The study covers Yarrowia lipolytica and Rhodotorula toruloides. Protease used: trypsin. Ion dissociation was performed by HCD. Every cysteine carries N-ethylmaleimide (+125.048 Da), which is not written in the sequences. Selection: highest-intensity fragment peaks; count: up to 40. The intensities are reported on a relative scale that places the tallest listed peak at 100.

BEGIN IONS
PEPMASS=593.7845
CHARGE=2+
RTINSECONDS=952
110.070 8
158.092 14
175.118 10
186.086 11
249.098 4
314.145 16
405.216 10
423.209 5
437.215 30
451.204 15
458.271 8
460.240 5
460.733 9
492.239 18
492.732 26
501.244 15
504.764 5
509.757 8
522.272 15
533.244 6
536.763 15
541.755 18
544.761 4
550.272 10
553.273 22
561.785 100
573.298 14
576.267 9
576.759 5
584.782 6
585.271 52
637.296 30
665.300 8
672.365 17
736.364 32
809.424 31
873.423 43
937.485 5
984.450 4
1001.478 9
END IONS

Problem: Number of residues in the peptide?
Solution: Peptide length = 10 residues.

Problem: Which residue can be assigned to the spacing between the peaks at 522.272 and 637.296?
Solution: Measured gap 115.024 versus residue mass 115.027: a match to aspartate (D).

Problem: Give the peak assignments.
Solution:
175.118 → y1
522.272 → y4
637.296 → y5
736.364 → y6
873.423 → y7
437.215 → y7++
1001.478 → y8
501.244 → y8++
536.763 → y9++
186.086 → b2
314.145 → b3
451.204 → b4
550.272 → b5
665.300 → b6
458.271 → y4-CH4SO
573.298 → y5-CH4SO
672.365 → y6-CH4SO
809.424 → y7-CH4SO
405.216 → y7-CH4SO++
937.485 → y8-CH4SO
984.450 → y8-NH3
492.239 → y8-H2O++
492.732 → y8-NH3++
504.764 → y9-CH4SO++
533.244 → b5-NH3
158.092 → a2
423.209 → a4
561.785 → prec-CH4SO++
584.782 → prec-H2O++
585.271 → prec-NH3++
110.070 → imm H

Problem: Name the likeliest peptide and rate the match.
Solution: NAQHVDM(ox)SIR, probability 99%

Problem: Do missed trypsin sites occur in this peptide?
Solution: There are none.

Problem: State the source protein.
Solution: RHTO0S04e12200g1_1 (RHTO0S_04e12200g, A0A061AX26, Rhodotorula toruloides), residues 37 to 46 (other genes whose proteins hold it: 3).